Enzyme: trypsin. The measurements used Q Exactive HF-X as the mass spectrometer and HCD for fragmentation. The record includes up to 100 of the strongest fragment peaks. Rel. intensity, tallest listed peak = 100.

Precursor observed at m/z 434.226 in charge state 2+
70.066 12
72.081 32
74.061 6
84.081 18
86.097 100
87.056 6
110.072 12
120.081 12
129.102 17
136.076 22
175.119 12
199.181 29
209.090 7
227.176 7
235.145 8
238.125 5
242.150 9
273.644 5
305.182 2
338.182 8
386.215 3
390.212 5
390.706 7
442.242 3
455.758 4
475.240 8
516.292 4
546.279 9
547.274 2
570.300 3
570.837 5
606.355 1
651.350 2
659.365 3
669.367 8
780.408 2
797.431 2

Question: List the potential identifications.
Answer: [-17.0265]-QPIAHYR [high, 99%]

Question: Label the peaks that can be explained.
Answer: 70.066 (Imm-P), 86.097 (Imm-L/I), 110.072 (Imm-H), 136.076 (Imm-Y), 175.119 (y1), 209.090 (b2), 273.644 (y4++), 338.182 (y2), 475.240 (y3), 546.279 (y4), 659.365 (y5)

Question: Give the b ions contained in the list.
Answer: b2.

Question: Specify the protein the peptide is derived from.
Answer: Protein BEX1 (Bex1, Q9R224), residues 60 to 66.

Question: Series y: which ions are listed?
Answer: y1, y2, y3, y4 and y5.

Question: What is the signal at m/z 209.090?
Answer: The identity of the m/z 209.090 peak is b2: the first 2 residues (QP), charge 1+.